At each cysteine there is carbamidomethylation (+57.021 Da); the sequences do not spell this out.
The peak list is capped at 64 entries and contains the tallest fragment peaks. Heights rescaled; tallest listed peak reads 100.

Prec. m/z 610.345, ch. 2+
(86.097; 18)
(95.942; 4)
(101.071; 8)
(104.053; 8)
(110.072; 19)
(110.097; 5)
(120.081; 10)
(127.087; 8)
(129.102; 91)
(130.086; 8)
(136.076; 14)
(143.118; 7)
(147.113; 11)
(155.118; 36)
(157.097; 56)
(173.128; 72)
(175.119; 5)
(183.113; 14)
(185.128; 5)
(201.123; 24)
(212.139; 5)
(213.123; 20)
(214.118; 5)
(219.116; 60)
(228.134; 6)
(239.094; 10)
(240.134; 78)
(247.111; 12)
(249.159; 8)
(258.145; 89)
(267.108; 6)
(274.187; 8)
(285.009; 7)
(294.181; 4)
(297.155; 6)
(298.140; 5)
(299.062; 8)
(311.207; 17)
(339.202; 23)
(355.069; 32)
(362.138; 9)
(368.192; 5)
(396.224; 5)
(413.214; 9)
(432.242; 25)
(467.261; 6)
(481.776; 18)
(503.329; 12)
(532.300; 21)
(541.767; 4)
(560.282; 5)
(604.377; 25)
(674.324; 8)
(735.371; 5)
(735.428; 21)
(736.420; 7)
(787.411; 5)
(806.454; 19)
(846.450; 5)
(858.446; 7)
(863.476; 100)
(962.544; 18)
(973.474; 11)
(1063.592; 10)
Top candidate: GVTVGAMTSLRK (99%)
Mods: none; Calculated mass: 1218.6754 Da; Share of listed intensity explained: 64%; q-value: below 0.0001; Source protein: Large ribosomal subunit protein uL10 (rplJ, B6ENR5); Species: Aliivibrio salmonicida
Annotation:
- imm L/I, 86.097
- imm M, 104.053
- a_2, 129.102
- y_1-NH3, 130.086
- y_1, 147.113
- b_2, 157.097
- int(VT-CO), 173.128
- int(VT-H2O), 183.113
- int(VT), 201.123
- int(VGA), 228.134
- b_3-H2O, 240.134
- b_3, 258.145
- b_4-H2O, 339.202
- b_5-H2O, 396.224
- y_8++, 432.242
- b_6-H2O, 467.261
- y_9++, 481.776
- y_4, 503.329
- y_10++, 532.300
- y_5, 604.377
- y_7, 806.454
- y_8-NH3, 846.450
- y_8, 863.476
- y_9, 962.544
- y_10, 1063.592
Probable co-eluting peptide: M(ox)VDALNFHEK (2+), giving b_2 247.111, b_3 362.138, y_3 413.214, y_4 560.282, y_5 674.324, y_6 787.411, y_7 858.446, y_8 973.474

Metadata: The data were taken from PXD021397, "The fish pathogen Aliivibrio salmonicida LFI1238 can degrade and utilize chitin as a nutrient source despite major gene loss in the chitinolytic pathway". Source organism: Aliivibrio salmonicida LFI1238. Experimental condition: strain: LFI1238; medium: minimal medium with 1% beta-chitin as sole carbon source; time: mid-exponential phase. The proteins underwent trypsin digestion. Acquired on Q Exactive with HCD.